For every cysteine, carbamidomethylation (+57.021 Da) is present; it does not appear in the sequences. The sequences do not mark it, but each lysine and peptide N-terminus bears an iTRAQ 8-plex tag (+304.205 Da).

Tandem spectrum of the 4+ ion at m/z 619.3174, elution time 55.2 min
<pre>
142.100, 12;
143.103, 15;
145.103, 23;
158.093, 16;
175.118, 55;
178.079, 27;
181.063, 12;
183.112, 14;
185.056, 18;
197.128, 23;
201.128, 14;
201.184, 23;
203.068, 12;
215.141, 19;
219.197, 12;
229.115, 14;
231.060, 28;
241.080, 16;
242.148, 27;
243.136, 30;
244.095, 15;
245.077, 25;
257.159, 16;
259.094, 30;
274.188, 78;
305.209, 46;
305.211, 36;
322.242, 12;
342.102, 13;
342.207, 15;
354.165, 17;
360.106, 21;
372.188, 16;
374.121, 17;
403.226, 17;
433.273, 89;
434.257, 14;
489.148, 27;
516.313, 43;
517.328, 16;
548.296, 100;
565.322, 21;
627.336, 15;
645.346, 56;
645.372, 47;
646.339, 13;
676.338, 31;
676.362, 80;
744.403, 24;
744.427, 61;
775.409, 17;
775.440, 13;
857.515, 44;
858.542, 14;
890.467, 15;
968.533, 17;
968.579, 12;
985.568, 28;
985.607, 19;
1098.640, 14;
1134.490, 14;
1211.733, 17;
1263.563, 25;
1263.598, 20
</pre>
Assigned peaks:
175.118  y(1) +R
274.188  y(2) +V
403.226  y(3) +E
516.313  y(4) +L
645.346  y(5) +E
744.427  y(6) +V
857.515  y(7) +L
985.568  y(8) +Q
1098.640  y(9) +L
1211.733  y(10) +L
433.273  b(1) +Q
548.296  b(2) +D
676.362  b(3) +Q
775.440  b(4) +V
890.467  b(5) +D
1263.563  b(8) +DEE
158.093  y(1)-NH3
257.159  y(2)-NH3
627.336  y(5)-H2O
968.533  y(8)-NH3
203.068  internal-DD-CO
215.141  internal-EL-CO
231.060  internal-DD
241.080  internal-EE-H2O
242.148  internal-LQ
243.136  internal-EL
245.077  internal-DE
259.094  internal-EE
360.106  internal-DDE
374.121  internal-DEE
489.148  internal-DDEE
305.211  intact tag
Proposed peptide: QDQVDDEELLQLVELEVR 99%
Modified residues: only the fixed ones
Formula: C99[13C]7H176N27[15N]O39
Theoretical neutral mass: 2473.2855 Da
Mass error: -18.2 ppm
Share of listed intensity explained: 64%
Backbone bonds with an ion: 15 of 17
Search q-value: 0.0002
Protein: Elongation factor Tu (Ahy_B03g068713, A0A445AB33)
Neutral mass: 2473.240 Da

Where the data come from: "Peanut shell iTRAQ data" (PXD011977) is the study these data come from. Sample species: Arachis hypogaea. Recorded for this sample: run type: fraction series; material: shell; extract: high-pH reversed-phase peptide fraction; itraq channels: mixed treatment conditions. The protease here was trypsin. Source instrument: TripleTOF 5600.